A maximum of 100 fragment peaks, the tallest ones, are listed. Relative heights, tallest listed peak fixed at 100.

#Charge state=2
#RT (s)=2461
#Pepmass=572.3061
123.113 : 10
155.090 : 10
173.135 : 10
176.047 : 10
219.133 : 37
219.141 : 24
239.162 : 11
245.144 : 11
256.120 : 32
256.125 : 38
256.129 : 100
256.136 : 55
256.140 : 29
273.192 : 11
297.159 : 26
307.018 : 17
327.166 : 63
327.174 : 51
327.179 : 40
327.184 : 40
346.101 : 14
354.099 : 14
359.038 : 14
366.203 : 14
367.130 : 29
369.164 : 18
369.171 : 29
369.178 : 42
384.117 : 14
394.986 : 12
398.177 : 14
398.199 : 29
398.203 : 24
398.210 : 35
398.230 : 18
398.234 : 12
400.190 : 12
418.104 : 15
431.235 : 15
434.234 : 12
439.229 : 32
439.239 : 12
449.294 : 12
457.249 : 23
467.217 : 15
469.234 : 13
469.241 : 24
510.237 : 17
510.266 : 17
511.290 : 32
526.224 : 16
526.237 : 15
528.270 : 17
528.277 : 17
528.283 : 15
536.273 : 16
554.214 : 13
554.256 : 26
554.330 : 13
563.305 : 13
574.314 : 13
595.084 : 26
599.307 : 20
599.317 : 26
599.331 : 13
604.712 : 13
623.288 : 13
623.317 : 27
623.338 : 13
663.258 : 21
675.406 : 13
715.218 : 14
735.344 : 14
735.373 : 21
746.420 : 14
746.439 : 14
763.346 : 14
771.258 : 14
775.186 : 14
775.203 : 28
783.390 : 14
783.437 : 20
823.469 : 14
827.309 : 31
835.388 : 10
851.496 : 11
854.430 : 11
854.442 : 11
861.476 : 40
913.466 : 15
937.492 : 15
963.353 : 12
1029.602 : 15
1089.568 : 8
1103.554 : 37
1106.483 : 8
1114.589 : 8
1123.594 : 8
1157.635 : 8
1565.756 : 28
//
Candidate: [+42.0106]-AAAAAATAAAAASI
Confidence: very strong, 99%
Lower-ranked matches: none close
Modified residues: acetylation on the N-terminus
Molecular formula: C48H82N14O18
Explained intensity: 16%
Bond coverage: 8 of 13
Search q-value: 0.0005
Protein: Sec1 family domain-containing protein 1 (SCFD1, Q8WVM8)
Taxon: Homo sapiens
Measured neutral mass: 1142.598 Da
Peak annotations: 219.133 y2, 574.314 y7, 256.129 b3, 327.166 b4, 398.203 b5, 469.241 b6, 783.390 b10, 854.442 b11, 623.317 b8-H2O, 563.305 precursor-H2O²⁺

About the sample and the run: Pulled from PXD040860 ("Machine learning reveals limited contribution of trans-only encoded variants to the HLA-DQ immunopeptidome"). Taxonomy: Homo sapiens. The sample: run type: fraction series; strain: IHW09090; material: HLA-homozygous B lymphoblastoid cells; medium: RPMI with 15% fetal bovine serum and sodium pyruvate; extract: HLA-DQ-bound peptides (SPVL3 antibody affinity eluate); fraction: RP-HPLC fraction 24. Sample preparation did not include digestion with a protease. Spectrometer: TripleTOF 5600.